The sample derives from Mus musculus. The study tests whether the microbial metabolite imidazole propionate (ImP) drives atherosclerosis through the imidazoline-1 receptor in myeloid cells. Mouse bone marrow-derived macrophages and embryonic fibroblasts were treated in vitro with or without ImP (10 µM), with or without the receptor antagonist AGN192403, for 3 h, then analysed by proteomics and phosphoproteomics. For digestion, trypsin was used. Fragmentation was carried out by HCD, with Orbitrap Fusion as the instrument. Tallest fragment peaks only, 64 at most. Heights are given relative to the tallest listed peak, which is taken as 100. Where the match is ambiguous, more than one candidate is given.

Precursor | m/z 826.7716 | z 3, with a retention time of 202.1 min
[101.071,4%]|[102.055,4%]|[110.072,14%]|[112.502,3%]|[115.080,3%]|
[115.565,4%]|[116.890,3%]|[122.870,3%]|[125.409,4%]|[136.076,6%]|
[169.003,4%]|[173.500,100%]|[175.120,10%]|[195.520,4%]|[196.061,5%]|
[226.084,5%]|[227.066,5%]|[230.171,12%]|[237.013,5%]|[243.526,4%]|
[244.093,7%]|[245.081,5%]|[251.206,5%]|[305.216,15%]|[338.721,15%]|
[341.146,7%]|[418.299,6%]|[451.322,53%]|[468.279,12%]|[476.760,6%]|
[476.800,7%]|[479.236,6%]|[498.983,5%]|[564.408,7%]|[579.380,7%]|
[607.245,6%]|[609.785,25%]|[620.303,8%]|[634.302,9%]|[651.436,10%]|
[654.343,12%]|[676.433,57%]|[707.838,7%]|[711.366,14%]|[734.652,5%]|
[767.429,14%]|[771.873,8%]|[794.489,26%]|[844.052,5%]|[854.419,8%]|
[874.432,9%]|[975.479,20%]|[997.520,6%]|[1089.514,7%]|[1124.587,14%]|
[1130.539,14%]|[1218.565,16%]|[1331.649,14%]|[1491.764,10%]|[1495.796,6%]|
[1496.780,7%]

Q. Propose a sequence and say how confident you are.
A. [+304.2071]-YQDYTNELQETLPQK[+304.2071] (very strong, 99%)

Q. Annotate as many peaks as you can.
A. y3 676.433, y1 451.322, b5 975.479, b7 1218.565, intact tag 305.216, y3++ 338.721, b3 711.366, b8 1331.649, b1 468.279, b4 874.432, y2 579.380, b6 1089.514, immonium Y 136.076, immonium E 102.055, immonium Q 101.071
Probable second peptide in the scan: [+304.2071]-YADLTEDQLPSC[+57.0215]ESLK[+304.2071], 3+, precursor 826.43. Ions: y2 564.408, y3 651.436, b3 654.343, b4 767.429, b6 997.520